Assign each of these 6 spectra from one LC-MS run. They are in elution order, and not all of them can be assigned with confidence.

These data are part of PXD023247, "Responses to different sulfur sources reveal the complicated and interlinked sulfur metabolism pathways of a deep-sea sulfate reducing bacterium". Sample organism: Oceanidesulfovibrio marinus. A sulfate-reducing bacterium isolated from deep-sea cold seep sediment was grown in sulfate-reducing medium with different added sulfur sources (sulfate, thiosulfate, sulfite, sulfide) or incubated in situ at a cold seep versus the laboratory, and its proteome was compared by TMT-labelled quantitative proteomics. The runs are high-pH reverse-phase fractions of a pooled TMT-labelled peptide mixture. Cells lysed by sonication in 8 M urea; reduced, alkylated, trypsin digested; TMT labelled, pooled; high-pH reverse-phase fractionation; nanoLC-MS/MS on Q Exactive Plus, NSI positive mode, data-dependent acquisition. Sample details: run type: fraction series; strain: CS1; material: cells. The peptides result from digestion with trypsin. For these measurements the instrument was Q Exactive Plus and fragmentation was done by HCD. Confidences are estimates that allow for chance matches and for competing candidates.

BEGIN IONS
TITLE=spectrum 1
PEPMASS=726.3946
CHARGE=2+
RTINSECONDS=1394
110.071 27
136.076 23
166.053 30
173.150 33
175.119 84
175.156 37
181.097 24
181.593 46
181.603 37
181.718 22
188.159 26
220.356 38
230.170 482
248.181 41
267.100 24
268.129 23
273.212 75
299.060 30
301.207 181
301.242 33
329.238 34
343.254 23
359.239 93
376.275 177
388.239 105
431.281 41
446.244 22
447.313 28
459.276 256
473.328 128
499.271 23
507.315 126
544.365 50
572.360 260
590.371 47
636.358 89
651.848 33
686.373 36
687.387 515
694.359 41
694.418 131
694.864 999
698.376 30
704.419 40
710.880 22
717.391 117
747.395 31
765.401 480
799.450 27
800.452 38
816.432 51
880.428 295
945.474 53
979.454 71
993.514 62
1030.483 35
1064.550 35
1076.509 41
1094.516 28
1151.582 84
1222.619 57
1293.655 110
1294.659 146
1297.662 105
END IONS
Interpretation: [TMT6plex]-ASAIN[Deamidated]EEMK[TMT6plex] - 99%
Formula: C56[13C]8H108N12[15N]2O21S
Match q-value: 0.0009
Neutral mass: 1450.775 Da
Annotated peaks: y1 (376.275) | y2 (507.315) | y3 (636.358) | y4 (765.401) | y5 (880.428) | y6 (993.514) | y7 (1064.550) | y8 (1151.582) | b1 (301.207) | b2 (388.239) | b3 (459.276) | b4 (572.360) | b5 (687.387) | b6 (816.432) | b7 (945.474) | b8 (1076.509) | y4-H2O (747.395) | a1 (273.212) | a3 (431.281) | a4 (544.365) | precursor-H2O^2 (717.391) | cleaved tag (230.170)

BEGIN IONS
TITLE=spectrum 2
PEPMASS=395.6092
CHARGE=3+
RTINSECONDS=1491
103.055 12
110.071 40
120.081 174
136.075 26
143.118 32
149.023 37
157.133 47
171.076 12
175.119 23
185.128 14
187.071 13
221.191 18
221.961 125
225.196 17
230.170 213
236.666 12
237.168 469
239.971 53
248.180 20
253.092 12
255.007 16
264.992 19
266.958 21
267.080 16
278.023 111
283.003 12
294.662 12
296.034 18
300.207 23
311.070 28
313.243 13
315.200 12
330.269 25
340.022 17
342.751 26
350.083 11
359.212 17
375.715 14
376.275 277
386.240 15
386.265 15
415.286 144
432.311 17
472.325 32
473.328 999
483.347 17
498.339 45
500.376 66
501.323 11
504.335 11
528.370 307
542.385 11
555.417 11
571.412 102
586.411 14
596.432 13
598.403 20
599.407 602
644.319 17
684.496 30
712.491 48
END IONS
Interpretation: K[TMT6plex]GIAIPK[TMT6plex] - 65%; alternatively anything else - 35%
Neutral mass: 1183.806 Da
Annotated peaks: y1 (376.275) | y2 (473.328) | y2^2 (237.168) | y3 (586.411) | b2 (415.286) | b3 (528.370) | b4 (599.407) | b4^2 (300.207) | b5 (712.491) | a1 (330.269) | a3 (500.376) | a4 (571.412) | a5 (684.496) | internal-IA-CO (157.133) | internal-IA (185.128) | cleaved tag (230.170)

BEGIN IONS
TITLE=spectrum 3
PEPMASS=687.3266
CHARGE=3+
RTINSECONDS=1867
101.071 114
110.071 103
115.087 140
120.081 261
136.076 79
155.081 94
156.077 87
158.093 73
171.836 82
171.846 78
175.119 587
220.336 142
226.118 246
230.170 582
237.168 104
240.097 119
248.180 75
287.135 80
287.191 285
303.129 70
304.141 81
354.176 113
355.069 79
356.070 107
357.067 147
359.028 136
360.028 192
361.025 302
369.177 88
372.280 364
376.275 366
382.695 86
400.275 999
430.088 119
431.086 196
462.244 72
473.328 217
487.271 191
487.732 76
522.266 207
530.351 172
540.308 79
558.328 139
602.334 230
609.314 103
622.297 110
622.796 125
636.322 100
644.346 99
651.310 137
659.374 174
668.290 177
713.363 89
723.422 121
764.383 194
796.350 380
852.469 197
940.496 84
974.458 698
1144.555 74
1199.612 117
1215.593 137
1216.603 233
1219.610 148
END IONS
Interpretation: [TMT6plex]-YC[Carbamidomethyl]DQPQQFPGVAHFH - 30%; alternatively anything else - 70%
Neutral mass: 2058.958 Da
Annotated peaks: y1 (156.077) | y7 (764.383) | y7^2 (382.695) | b3 (668.290) | b4 (796.350) | imm(Q) (101.071) | imm(H) (110.071) | imm(F) (120.081) | imm(Y) (136.076) | cleaved tag (230.170)

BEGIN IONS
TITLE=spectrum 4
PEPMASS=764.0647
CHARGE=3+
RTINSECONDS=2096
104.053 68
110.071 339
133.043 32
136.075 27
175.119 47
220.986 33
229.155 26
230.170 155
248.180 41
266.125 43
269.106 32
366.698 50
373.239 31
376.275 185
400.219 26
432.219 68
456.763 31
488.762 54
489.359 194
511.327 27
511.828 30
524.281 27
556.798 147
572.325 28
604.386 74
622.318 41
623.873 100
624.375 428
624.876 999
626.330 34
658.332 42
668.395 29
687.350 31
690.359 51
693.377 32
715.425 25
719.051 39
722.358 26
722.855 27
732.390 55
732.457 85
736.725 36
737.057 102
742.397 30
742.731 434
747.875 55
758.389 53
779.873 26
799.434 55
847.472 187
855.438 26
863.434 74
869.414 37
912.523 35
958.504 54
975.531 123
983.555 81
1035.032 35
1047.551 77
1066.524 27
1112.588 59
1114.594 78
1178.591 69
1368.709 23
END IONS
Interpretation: [TMT6plex]-M[Oxidation]NQIMLAMHQDQDLK[TMT6plex] - 99%
Formula: C91[13C]8H166N24[15N]2O29S3
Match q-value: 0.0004
Neutral mass: 2289.172 Da
Annotated peaks: y1 (376.275) | y2 (489.359) | y3 (604.386) | y5 (847.472) | y6 (975.531) | y7 (1112.588) | y7^2 (556.798) | y8^2 (622.318) | b4 (732.390) | b5 (863.434) | b7 (1047.551) | b8 (1178.591) | b9^2 (658.332) | b10^2 (722.358) | b11^2 (779.873) | b4-CH4SO (668.395) | b5-CH4SO (799.434) | b6-H2O (958.504) | b7-CH4SO (983.555) | b8-CH4SO (1114.594) | precursor-CH4SO^3 (742.731) | precursor-NH3^3 (758.389) | imm(M) (104.053) | imm(H) (110.071) | cleaved tag (230.170) | b10^2 iso1 (722.855)

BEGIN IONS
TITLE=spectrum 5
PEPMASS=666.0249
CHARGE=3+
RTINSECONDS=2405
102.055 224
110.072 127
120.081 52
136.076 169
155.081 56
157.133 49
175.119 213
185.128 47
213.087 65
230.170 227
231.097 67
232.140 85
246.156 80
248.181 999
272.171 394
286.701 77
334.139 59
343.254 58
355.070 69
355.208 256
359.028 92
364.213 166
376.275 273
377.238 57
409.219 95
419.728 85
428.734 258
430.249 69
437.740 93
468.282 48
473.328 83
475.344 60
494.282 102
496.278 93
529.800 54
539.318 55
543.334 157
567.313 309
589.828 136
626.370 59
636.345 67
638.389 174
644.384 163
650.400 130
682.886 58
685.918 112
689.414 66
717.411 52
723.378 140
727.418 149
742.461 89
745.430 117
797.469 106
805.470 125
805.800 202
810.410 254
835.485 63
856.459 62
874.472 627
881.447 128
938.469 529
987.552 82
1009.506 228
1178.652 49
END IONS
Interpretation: [TMT6plex]-EALTTELAGASSNLYAR - 99%
Formula: C83[13C]4H143N22[15N]O30
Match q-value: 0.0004
Source protein: Spermidine synthase (E8L03_12515, A0ABX6NGE9)
Residues: 355-371
Neutral mass: 1995.053 Da
Annotated peaks: y1 (175.119) | y2 (246.156) | y3 (409.219) | y5 (636.345) | y6 (723.378) | y7 (810.410) | y8 (881.447) | y9 (938.469) | y10 (1009.506) | b2 (430.249) | b3 (543.334) | b4 (644.384) | b5 (745.430) | b6 (874.472) | b7 (987.552) | b4-H2O (626.370) | b5-H2O (727.418) | b6-H2O (856.459) | imm(E) (102.055) | imm(Y) (136.076) | cleaved tag (230.170)

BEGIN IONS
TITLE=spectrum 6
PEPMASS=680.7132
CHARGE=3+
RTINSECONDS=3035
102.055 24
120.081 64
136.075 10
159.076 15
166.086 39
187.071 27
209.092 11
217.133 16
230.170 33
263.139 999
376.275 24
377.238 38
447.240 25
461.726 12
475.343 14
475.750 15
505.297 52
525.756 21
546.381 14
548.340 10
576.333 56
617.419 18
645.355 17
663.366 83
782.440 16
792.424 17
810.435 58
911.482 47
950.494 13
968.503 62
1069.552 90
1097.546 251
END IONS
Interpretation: [TMT6plex]-SANAYDAAGM[Oxidation]LLAAVK[TMT6plex] - 85%; alternatively anything else - 15%
Formula: C84[13C]8H152N20[15N]2O27S
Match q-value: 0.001
Neutral mass: 2039.118 Da
Annotated peaks: y1 (376.275) | y2 (475.343) | y3 (546.381) | y4 (617.419) | imm(Y) (136.075) | cleaved tag (230.170)